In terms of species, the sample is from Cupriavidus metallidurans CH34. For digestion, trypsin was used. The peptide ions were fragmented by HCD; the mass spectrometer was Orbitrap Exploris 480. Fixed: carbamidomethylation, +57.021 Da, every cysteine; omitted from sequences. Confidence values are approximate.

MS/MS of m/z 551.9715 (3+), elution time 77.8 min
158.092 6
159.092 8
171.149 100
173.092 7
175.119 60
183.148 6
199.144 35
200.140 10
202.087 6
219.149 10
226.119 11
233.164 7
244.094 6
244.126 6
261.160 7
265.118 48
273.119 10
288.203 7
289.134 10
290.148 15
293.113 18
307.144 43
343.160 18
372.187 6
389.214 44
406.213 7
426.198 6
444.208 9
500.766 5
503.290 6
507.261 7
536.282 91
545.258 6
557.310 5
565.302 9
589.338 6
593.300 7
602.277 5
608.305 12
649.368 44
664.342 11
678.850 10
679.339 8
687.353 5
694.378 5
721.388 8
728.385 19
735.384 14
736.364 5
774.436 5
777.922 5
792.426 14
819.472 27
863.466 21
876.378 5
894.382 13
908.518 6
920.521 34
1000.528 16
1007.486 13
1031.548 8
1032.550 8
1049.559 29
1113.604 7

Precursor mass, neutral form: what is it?
1652.893 Da, obtained as 3 × (m/z − 1.00728).

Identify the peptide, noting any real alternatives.
VVVDQLHAAITTVCK
Chance of being right: 99%

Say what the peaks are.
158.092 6 n/a
159.092 8 n/a
171.149 100 a2+
173.092 7 n/a
175.119 60 n/a
183.148 6 n/a
199.144 35 b2+
200.140 10 n/a
202.087 6 n/a
219.149 10 n/a
226.119 11 n/a
233.164 7 n/a
244.094 6 n/a
244.126 6 n/a
261.160 7 n/a
265.118 48 n/a
273.119 10 n/a
288.203 7 n/a
289.134 10 y2-H2O+
290.148 15 n/a
293.113 18 n/a
307.144 43 y2+
343.160 18 int VDQ
372.187 6 n/a
389.214 44 n/a
406.213 7 y3+
426.198 6 n/a
444.208 9 n/a
500.766 5 y9++
503.290 6 n/a
507.261 7 y4+
536.282 91 n/a
545.258 6 n/a
557.310 5 y10++
565.302 9 n/a
589.338 6 n/a
593.300 7 n/a
602.277 5 n/a
608.305 12 y5+
649.368 44 n/a
664.342 11 n/a
678.850 10 y12++
679.339 8 n/a
687.353 5 n/a
694.378 5 n/a
721.388 8 y6+
728.385 19 y13++
735.384 14 n/a
736.364 5 n/a
774.436 5 n/a
777.922 5 y14++
792.426 14 y7+
819.472 27 n/a
863.466 21 y8+
876.378 5 n/a
894.382 13 n/a
908.518 6 n/a
920.521 34 n/a
1000.528 16 y9+
1007.486 13 n/a
1031.548 8 n/a
1032.550 8 n/a
1049.559 29 n/a
1113.604 7 y10+
Likely co-fragmented peptide: YEADKETGLLFVDR (3+, m/z 552.61): y1+ 175.119, y2+ 290.148, b2+ 293.113, y3+ 389.214, y4+ 536.282, y5+ 649.368, y7+ 819.472, b8+ 894.382, y8+ 920.521, y9+ 1049.559